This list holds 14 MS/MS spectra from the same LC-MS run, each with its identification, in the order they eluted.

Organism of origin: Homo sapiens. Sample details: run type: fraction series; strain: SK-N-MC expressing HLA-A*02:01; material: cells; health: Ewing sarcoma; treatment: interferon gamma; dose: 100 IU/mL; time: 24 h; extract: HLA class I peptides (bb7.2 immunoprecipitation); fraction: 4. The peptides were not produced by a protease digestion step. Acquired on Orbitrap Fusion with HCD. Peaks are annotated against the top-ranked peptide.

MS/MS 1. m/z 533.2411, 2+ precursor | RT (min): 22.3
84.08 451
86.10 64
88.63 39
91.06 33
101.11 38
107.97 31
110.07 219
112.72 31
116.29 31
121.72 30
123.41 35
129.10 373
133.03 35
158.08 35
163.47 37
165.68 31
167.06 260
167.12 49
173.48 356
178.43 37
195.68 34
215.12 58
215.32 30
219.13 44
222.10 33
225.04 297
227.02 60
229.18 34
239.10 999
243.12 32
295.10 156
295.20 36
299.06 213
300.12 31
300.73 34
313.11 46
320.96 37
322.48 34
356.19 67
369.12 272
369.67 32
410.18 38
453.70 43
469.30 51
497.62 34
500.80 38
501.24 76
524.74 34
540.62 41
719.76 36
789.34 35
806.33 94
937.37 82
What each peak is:
m/z 219.13: y2
m/z 356.19: y3
m/z 806.33: y7
m/z 937.37: y8
m/z 243.12: b2-NH3
m/z 101.11: a1
m/z 501.24: precursor-CH4SO++
m/z 84.08: immonium K-NH3
m/z 86.10: immonium L/I
m/z 110.07: immonium H
Peptide call: KMSSEM[+15.9949]HSL (0.90)

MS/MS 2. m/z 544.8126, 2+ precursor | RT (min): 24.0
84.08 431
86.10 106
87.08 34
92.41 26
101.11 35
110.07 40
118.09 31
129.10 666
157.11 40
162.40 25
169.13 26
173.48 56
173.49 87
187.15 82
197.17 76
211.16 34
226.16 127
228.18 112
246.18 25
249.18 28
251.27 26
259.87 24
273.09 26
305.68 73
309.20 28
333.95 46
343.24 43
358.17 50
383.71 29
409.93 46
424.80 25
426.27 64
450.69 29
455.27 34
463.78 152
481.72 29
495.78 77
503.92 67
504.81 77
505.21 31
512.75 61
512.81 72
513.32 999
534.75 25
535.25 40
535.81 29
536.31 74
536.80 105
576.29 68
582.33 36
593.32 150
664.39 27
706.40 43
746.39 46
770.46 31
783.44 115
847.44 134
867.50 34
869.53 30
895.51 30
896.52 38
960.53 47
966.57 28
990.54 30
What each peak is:
m/z 118.09: y1
m/z 246.18: y2
m/z 847.44: y7
m/z 960.53: y8
m/z 343.24: b3
m/z 746.39: b6
m/z 783.44: y7-CH4SO
m/z 582.33: b5-NH3
m/z 101.11: a1
m/z 512.81: precursor-CH4SO++
m/z 535.81: precursor-H2O++
m/z 536.31: precursor-NH3++
m/z 84.08: immonium K-NH3
m/z 86.10: immonium L/I
Peptide call: KITQQM[+15.9949]PKV (0.90)

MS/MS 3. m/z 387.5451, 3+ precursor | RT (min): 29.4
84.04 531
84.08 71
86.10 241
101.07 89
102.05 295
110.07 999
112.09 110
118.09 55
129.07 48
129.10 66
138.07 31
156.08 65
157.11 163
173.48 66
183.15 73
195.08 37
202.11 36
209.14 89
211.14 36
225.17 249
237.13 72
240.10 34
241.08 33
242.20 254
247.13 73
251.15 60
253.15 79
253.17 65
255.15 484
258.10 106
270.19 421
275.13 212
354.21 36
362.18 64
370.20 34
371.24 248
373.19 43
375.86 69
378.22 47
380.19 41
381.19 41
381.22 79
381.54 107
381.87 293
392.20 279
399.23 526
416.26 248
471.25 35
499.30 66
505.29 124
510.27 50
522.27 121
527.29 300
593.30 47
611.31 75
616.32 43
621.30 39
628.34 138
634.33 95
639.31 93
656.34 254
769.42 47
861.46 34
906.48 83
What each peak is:
m/z 118.09: y1
m/z 255.15: y2
m/z 392.20: y3
m/z 505.29: y4
m/z 253.15: y4++
m/z 634.33: y5
m/z 270.19: b2
m/z 399.23: b3
m/z 527.29: b4
m/z 656.34: b5
m/z 769.42: b6
m/z 906.48: b7
m/z 522.27: b8++
m/z 237.13: y2-H2O
m/z 616.32: y5-H2O
m/z 373.19: y6-NH3++
m/z 253.17: b2-NH3
m/z 381.22: b3-H2O
m/z 510.27: b4-NH3
m/z 639.31: b5-NH3
m/z 242.20: a2
m/z 371.24: a3
m/z 499.30: a4
m/z 628.34: a5
m/z 381.54: precursor-H2O+++
m/z 381.87: precursor-NH3+++
m/z 247.13: int HH-CO
m/z 251.15: int LH
m/z 275.13: int HH
m/z 362.18: int ELH-H2O
m/z 380.19: int ELH
m/z 84.04: immonium E-H2O
m/z 86.10: immonium L/I
m/z 101.07: immonium Q
m/z 102.05: immonium E
m/z 110.07: immonium H
m/z 112.09: immonium R-NH3
Peptide call: RLEQELHHV (0.99)

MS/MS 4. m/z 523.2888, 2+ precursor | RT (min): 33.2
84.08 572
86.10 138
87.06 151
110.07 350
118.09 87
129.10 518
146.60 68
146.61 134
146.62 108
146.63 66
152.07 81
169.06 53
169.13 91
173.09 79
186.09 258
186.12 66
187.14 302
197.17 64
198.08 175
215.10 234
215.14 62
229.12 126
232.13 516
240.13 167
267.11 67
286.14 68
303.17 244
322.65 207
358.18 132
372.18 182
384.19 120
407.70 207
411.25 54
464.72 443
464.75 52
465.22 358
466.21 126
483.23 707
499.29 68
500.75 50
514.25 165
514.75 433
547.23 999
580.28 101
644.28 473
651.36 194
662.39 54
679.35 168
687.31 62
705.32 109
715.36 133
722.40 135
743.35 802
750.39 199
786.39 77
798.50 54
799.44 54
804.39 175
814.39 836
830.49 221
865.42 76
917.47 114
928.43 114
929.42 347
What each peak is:
m/z 118.09: y1
m/z 384.19: y3
m/z 705.32: y6
m/z 804.39: y7
m/z 917.47: y8
m/z 662.39: b6
m/z 799.44: b7
m/z 464.75: b8++
m/z 229.12: y2-H2O
m/z 687.31: y6-H2O
m/z 84.08: immonium K-NH3
m/z 86.10: immonium L/I
m/z 110.07: immonium H
Peptide call: KLVASYHEV (0.90)

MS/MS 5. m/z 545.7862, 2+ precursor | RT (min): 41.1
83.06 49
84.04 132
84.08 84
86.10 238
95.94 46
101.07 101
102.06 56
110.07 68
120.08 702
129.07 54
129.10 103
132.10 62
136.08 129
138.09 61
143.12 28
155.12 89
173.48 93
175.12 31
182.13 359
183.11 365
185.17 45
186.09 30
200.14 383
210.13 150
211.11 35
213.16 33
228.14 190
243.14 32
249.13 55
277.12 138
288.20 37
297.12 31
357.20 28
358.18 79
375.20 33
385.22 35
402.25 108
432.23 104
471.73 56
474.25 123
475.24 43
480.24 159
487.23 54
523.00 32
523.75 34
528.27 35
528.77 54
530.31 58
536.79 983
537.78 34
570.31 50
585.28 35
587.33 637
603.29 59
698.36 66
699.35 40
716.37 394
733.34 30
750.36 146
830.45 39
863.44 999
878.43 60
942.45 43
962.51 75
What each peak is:
m/z 132.10: y1
m/z 288.20: y2
m/z 402.25: y3
m/z 530.31: y4
m/z 587.33: y5
m/z 716.37: y6
m/z 863.44: y7
m/z 432.23: y7++
m/z 962.51: y8
m/z 228.14: b2
m/z 375.20: b3
m/z 480.24: b8++
m/z 385.22: y3-NH3
m/z 570.31: y5-NH3
m/z 698.36: y6-H2O
m/z 699.35: y6-NH3
m/z 210.13: b2-H2O
m/z 211.11: b2-NH3
m/z 357.20: b3-H2O
m/z 358.18: b3-NH3
m/z 487.23: b4-NH3
m/z 942.45: b8-NH3
m/z 471.73: b8-NH3++
m/z 101.07: a1
m/z 200.14: a2
m/z 536.79: precursor-H2O++
m/z 186.09: int GQ
m/z 249.13: int FE-CO
m/z 277.12: int FE
m/z 84.04: immonium E-H2O
m/z 86.10: immonium L/I
m/z 102.06: immonium E
m/z 120.08: immonium F
Peptide call: QVFEGQNRI (0.99)

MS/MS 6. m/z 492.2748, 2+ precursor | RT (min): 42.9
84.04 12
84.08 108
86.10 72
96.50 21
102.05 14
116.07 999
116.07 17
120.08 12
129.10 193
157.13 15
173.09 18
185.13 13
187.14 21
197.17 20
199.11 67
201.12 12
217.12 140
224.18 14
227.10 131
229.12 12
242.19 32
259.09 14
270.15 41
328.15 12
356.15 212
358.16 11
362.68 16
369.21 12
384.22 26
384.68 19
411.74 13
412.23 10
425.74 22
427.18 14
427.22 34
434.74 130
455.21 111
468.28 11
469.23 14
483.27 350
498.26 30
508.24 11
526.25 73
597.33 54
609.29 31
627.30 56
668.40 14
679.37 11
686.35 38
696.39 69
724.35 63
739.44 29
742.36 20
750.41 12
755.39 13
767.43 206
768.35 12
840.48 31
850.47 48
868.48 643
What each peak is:
m/z 116.07: y1
m/z 217.12: y2
m/z 742.36: y7
m/z 242.19: b2
m/z 468.28: b4
m/z 597.33: b5
m/z 696.39: b6
m/z 767.43: b7
m/z 384.22: b7++
m/z 868.48: b8
m/z 434.74: b8++
m/z 199.11: y2-H2O
m/z 270.15: y3-H2O
m/z 369.21: y4-H2O
m/z 498.26: y5-H2O
m/z 627.30: y6-H2O
m/z 724.35: y7-H2O
m/z 224.18: b2-H2O
m/z 679.37: b6-NH3
m/z 750.41: b7-NH3
m/z 850.47: b8-H2O
m/z 425.74: b8-H2O++
m/z 668.40: a6
m/z 739.44: a7
m/z 840.48: a8
m/z 483.27: precursor-H2O++
m/z 173.09: int AT
m/z 201.12: int EV-CO
m/z 227.10: int PE
m/z 229.12: int EV
m/z 259.09: int EE
m/z 356.15: int PEE
m/z 358.16: int EEV
m/z 455.21: int PEEV
m/z 469.23: int LPEE
m/z 526.25: int PEEVA
m/z 84.04: immonium E-H2O
m/z 84.08: immonium K-NH3
m/z 86.10: immonium L/I
m/z 102.05: immonium E
Peptide call: KLPEEVATP (0.99)

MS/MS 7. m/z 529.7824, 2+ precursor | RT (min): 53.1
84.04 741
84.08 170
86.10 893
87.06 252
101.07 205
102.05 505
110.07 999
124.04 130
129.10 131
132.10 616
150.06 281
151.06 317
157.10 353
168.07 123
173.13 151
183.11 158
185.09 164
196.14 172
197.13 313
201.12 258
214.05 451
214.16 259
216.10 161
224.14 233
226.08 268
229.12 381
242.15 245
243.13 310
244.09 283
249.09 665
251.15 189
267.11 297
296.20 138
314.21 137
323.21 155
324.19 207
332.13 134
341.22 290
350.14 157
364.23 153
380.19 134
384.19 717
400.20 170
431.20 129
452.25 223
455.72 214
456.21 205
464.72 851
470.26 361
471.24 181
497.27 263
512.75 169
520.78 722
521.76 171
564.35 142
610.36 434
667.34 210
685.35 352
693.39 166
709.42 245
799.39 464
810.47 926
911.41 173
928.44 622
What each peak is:
m/z 384.19: y3
m/z 497.27: y4
m/z 610.36: y5
m/z 709.42: y6
m/z 810.47: y7
m/z 249.09: b2
m/z 350.14: b3
m/z 471.24: b8++
m/z 229.12: y2-H2O
m/z 185.09: b2-CH4SO
m/z 332.13: b3-H2O
m/z 431.20: b4-H2O
m/z 520.78: precursor-H2O++
m/z 296.20: int TVL-H2O
m/z 314.21: int TVL
m/z 364.23: int LLH
m/z 380.19: int LHE
m/z 84.04: immonium E-H2O
m/z 86.10: immonium L/I
m/z 102.05: immonium E
m/z 110.07: immonium H
Peptide call: TM[+15.9949]TVLLHEV (0.99)
Further peaks fit a co-eluting peptide: QLVESQNEL [z=2] - y1 132.10, b2 242.15, b3 341.22, b4 470.26, b6 685.35, b7 799.39, b8 928.44

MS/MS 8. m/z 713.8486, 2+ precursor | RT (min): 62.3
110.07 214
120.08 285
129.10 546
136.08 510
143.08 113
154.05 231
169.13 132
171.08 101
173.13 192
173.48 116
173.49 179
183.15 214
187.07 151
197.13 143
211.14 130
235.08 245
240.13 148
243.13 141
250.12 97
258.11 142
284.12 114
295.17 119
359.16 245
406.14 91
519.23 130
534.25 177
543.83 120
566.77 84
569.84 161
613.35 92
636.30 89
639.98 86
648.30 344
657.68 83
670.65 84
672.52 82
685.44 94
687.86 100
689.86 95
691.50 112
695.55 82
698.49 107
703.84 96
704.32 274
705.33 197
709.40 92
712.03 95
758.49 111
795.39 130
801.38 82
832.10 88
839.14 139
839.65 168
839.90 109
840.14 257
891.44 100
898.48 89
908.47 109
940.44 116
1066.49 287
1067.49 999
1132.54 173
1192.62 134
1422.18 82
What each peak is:
m/z 295.17: y2
m/z 795.39: y6
m/z 908.47: y7
m/z 1192.62: y10
m/z 235.08: b2
m/z 406.14: b4
m/z 519.23: b5
m/z 1132.54: b10
m/z 566.77: b10++
m/z 648.30: b11++
m/z 891.44: y7-NH3
m/z 171.08: b2-CH4SO
m/z 705.33: precursor-NH3++
m/z 136.08: immonium Y
Peptide call: SM[+15.9949]GNLLEKENYL (0.99)

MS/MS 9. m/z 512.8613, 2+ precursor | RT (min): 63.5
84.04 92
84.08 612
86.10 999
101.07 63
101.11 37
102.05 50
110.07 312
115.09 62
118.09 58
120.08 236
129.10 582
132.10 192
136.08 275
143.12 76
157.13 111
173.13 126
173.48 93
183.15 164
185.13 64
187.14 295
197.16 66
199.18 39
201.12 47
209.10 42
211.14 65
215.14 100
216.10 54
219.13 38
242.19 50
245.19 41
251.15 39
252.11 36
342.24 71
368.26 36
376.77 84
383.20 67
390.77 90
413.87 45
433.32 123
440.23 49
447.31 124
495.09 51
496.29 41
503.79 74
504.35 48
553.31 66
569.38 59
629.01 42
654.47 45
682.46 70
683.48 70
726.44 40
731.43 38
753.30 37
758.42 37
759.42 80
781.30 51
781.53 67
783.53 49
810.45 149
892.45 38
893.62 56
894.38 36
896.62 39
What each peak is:
m/z 132.10: y1
m/z 245.19: y2
m/z 342.24: y3
m/z 783.53: y7
m/z 896.62: y8
m/z 242.19: b2
m/z 683.48: b6
m/z 390.77: b7++
m/z 893.62: b8
m/z 447.31: b8++
m/z 101.11: a1
m/z 504.35: precursor-NH3++
m/z 84.08: immonium K-NH3
m/z 86.10: immonium L/I
Peptide call: KLLKTVPII (0.99)

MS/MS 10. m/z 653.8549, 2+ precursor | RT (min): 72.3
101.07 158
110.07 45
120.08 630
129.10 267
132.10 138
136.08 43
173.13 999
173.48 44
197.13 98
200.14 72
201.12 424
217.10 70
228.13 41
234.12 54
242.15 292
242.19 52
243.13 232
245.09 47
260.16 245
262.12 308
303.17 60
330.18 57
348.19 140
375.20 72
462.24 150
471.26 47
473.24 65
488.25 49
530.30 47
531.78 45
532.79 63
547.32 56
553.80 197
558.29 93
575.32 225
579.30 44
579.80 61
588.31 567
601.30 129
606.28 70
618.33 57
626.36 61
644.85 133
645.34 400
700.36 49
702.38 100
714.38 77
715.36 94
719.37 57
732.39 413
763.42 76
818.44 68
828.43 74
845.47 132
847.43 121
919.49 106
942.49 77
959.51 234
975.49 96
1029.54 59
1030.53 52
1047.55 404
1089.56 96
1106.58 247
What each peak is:
m/z 132.10: y1
m/z 260.16: y2
m/z 732.39: y6
m/z 845.47: y7
m/z 959.51: y8
m/z 1106.58: y9
m/z 553.80: y9++
m/z 201.12: b2
m/z 348.19: b3
m/z 462.24: b4
m/z 575.32: b5
m/z 818.44: b7
m/z 919.49: b8
m/z 1047.55: b9
m/z 588.31: b10++
m/z 242.15: y2-H2O
m/z 243.13: y2-NH3
m/z 471.26: y4-H2O
m/z 714.38: y6-H2O
m/z 715.36: y6-NH3
m/z 942.49: y8-NH3
m/z 1089.56: y9-NH3
m/z 330.18: b3-H2O
m/z 558.29: b5-NH3
m/z 1029.54: b9-H2O
m/z 1030.53: b9-NH3
m/z 579.30: b10-H2O++
m/z 579.80: b10-NH3++
m/z 173.13: a2
m/z 547.32: a5
m/z 644.85: precursor-H2O++
m/z 645.34: precursor-NH3++
m/z 200.14: int NI-CO
m/z 228.13: int NI
m/z 234.12: int FN-CO
m/z 242.19: int IK
m/z 262.12: int FN
m/z 375.20: int LFN
m/z 473.24: int KDTQ
m/z 101.07: immonium Q
m/z 120.08: immonium F
Peptide call: SLFNIKDTQQL (0.99)

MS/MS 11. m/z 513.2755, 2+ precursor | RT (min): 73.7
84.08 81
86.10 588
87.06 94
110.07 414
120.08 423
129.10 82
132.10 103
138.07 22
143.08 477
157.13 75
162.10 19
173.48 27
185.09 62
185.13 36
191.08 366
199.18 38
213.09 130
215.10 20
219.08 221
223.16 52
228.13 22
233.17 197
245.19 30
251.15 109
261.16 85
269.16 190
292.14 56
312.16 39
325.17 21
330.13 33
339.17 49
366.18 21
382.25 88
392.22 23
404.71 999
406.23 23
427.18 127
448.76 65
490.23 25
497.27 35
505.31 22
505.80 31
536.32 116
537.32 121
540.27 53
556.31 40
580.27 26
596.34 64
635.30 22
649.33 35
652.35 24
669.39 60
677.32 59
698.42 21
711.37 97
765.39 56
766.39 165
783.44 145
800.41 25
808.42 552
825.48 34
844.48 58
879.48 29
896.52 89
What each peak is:
m/z 132.10: y1
m/z 245.19: y2
m/z 382.25: y3
m/z 536.32: y5
m/z 765.39: y7
m/z 261.16: b2
m/z 490.23: b4
m/z 233.17: a2
m/z 292.14: int PGH
m/z 86.10: immonium L/I
m/z 87.06: immonium N
m/z 110.07: immonium H
m/z 120.08: immonium F
Peptide call: FLNDPGHLL (0.99)
Further peaks fit a co-eluting peptide: SMPDVDLHL [z=2] - b2 219.08, y2 269.16, y4 497.27, y5 596.34, y6 711.37, y7 808.42

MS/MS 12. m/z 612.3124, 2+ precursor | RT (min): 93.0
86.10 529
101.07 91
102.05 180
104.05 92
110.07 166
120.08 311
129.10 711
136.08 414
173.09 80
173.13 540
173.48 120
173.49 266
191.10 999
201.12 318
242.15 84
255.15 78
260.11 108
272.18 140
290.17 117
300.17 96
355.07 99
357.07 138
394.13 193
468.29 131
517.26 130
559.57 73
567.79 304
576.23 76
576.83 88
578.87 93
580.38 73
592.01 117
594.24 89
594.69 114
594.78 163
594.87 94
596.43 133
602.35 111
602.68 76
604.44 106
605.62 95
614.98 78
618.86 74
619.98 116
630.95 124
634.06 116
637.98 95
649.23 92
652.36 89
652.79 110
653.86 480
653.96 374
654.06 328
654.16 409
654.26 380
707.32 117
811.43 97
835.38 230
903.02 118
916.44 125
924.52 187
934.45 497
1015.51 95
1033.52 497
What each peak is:
m/z 191.10: y2
m/z 290.17: y3
m/z 201.12: b2
m/z 594.24: b5
m/z 707.32: b6
m/z 835.38: b7
m/z 934.45: b8
m/z 1033.52: b9
m/z 173.09: y2-H2O
m/z 576.23: b5-H2O
m/z 916.44: b8-H2O
m/z 1015.51: b9-H2O
m/z 173.13: a2
m/z 394.13: int YDD
m/z 86.10: immonium L/I
m/z 101.07: immonium Q
m/z 136.08: immonium Y
Peptide call: SLYDDLQVVTA (0.99)

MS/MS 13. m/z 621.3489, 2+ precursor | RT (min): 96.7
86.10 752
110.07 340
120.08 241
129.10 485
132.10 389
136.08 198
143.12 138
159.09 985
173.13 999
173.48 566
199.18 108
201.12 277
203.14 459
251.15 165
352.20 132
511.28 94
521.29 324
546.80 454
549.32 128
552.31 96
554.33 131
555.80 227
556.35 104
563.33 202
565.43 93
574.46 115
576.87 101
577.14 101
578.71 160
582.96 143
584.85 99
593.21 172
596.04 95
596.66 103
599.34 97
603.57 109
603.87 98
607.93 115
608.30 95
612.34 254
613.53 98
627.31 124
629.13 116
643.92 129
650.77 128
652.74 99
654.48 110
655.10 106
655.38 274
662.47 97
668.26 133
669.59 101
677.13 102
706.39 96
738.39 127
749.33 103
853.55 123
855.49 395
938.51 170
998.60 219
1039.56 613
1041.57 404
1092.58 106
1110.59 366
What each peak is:
m/z 132.10: y1
m/z 203.14: y2
m/z 554.33: y5
m/z 655.38: y6
m/z 855.49: y8
m/z 1041.57: y9
m/z 521.29: y9++
m/z 201.12: b2
m/z 938.51: b8
m/z 1039.56: b9
m/z 1110.59: b10
m/z 555.80: b10++
m/z 511.28: b9-H2O++
m/z 1092.58: b10-H2O
m/z 546.80: b10-H2O++
m/z 173.13: a2
m/z 612.34: precursor-H2O++
m/z 251.15: int HL
m/z 352.20: int LTH
m/z 86.10: immonium L/I
m/z 110.07: immonium H
m/z 159.09: immonium W
Peptide call: SLWSLTHLTAL (0.99)

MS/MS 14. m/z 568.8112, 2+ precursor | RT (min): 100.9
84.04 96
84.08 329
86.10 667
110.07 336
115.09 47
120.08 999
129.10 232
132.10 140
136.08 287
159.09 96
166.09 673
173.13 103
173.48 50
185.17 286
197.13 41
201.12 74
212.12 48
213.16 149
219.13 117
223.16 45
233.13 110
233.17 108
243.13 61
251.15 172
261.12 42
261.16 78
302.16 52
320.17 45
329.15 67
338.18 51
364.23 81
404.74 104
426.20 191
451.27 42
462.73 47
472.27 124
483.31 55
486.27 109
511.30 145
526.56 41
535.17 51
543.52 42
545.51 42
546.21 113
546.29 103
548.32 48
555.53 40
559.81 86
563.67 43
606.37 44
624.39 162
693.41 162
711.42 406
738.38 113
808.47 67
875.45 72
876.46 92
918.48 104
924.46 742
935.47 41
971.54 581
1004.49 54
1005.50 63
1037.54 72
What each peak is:
m/z 166.09: y1
m/z 329.15: y2
m/z 426.20: y3
m/z 876.46: y7
m/z 261.16: b2
m/z 511.30: b4
m/z 624.39: b5
m/z 711.42: b6
m/z 808.47: b7
m/z 404.74: b7++
m/z 971.54: b8
m/z 486.27: b8++
m/z 693.41: b6-H2O
m/z 233.17: a2
m/z 483.31: a4
m/z 559.81: precursor-H2O++
m/z 173.13: int LS-CO
m/z 201.12: int LS
m/z 223.16: int IH-CO
m/z 233.13: int PY-CO
m/z 251.15: int IH
m/z 261.12: int PY
m/z 320.17: int HLS-H2O
m/z 338.18: int HLS
m/z 364.23: int LIH
m/z 451.27: int IHLS
m/z 86.10: immonium L/I
m/z 110.07: immonium H
m/z 120.08: immonium F
m/z 136.08: immonium Y
Peptide call: FLIHLSPYF (0.99)
Further peaks fit a co-eluting peptide: VLWDRTFSL [z=2] - y1 132.10, b2 213.16, y2 219.13, y6 738.38, b7 918.48, y7 924.46, y8 1037.54